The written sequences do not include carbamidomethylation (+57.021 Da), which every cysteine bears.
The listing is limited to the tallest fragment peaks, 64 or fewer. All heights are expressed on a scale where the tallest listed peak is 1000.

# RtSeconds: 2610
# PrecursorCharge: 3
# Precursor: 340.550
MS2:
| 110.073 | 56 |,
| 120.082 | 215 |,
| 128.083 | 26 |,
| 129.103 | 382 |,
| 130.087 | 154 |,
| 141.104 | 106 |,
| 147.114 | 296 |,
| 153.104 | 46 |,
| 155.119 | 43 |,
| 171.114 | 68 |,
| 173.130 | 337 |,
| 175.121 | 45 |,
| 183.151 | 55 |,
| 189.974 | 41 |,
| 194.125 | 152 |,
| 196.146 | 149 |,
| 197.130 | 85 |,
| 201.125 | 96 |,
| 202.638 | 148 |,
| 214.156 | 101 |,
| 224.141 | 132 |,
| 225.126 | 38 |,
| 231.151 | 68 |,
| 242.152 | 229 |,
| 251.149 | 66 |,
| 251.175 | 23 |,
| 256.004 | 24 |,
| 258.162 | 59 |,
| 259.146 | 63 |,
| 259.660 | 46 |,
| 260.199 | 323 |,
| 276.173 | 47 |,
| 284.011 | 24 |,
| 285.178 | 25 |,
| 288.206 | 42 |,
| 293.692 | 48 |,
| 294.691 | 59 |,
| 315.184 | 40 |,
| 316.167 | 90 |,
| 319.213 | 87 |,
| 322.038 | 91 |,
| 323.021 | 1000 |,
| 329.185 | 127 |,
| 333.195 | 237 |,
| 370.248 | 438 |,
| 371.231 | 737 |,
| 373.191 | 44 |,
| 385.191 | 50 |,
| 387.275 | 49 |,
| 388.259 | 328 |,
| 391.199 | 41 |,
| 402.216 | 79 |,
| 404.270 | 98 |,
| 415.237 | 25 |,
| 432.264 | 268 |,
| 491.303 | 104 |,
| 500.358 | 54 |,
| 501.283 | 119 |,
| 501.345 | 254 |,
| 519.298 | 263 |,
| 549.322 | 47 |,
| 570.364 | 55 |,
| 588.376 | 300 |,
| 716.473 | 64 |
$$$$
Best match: KFGVSIQLK (0.99)
From protein: UDP-glucuronosyltransferase 3A2 (UGT3A2, Q3SY77) | Protein positions: 405-413 | Measured neutral mass: 1018.628 Da | Residues whose order the peaks leave open: K1-F2
Fragment assignments: 120.082 -> immonium F | 129.103 -> y1-H2O | 130.087 -> y1-NH3 | 147.114 -> y1 | 173.130 -> int. SI-CO | 201.125 -> int. SI | 214.156 -> int. IQ-CO | 242.152 -> int. IQ | 251.149 -> b5-H2O²⁺ | 251.175 -> y4²⁺ | 258.162 -> b2-H2O | 259.146 -> b2-NH3 | 260.199 -> y2 | 276.173 -> b2 | 294.691 -> y5²⁺ | 315.184 -> b3-H2O | 316.167 -> b3-NH3 | 329.185 -> int. SIQ | 333.195 -> b3 | 370.248 -> y3-H2O | 371.231 -> y3-NH3 | 388.259 -> y3 | 391.199 -> int. FGVS | 404.270 -> a4 | 415.237 -> b4-NH3 | 432.264 -> b4 | 491.303 -> a5 | 501.283 -> b5-H2O | 501.345 -> y4 | 519.298 -> b5 | 570.364 -> y5-H2O | 588.376 -> y5

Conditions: The specimen is from Homo sapiens. For digestion, trypsin was used. Fragmentation was carried out by HCD.